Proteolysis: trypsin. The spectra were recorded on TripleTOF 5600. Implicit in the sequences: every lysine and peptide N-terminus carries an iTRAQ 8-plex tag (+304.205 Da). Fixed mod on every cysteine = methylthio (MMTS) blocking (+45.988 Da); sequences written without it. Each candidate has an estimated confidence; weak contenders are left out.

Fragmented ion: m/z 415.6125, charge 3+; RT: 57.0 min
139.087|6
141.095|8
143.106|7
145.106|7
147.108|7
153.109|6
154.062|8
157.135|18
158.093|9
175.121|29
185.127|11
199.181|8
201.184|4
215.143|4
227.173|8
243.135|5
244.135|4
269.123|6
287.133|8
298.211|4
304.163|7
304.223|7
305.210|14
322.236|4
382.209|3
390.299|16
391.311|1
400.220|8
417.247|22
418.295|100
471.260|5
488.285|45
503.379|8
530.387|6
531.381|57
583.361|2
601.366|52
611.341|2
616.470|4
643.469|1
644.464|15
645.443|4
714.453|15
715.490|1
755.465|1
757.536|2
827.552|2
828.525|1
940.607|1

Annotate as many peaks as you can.
418.295: b1
531.381: b2
601.366: y5
488.285: y4
175.121: y1
417.247: y3
157.135: LA-CO internal
390.299: a1
714.453: y6
644.464: b3
185.127: LA internal
158.093: y1-NH3
287.133: y2-NH3
503.379: a2
400.220: y3-NH3
304.163: y2
243.135: LE internal
471.260: y4-NH3
298.211: ILA internal
616.470: a3
583.361: y5-H2O
757.536: b4

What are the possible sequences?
{"LLILALER": 0.99}

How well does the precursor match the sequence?
Calculated m/z 415.6130 implies an error of -1.1 ppm.